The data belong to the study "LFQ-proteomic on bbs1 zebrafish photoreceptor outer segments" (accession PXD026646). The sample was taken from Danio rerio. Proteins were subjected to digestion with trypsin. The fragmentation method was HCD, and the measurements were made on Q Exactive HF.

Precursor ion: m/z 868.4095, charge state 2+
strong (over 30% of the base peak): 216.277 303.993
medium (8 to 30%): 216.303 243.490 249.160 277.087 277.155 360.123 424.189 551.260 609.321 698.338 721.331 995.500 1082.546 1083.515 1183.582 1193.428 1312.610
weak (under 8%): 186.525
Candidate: YLM(ox)ETSGSLEGLEYK [90%]
PTMs: oxidation on M3
Chemical formula: C76H118N16O28S
Precursor mass error: +1.3 ppm
Protein match: Nicotinamide phosphoribosyltransferase (nampt1, E7F8T6)
Residues: 176-190
Observed mass: 1734.804 Da
Explained peaks:
249.160: a2
277.155: b2
424.189: b3
609.321: y5
721.331: y6-NH3
995.500: y9
1183.582: y11
1312.610: y12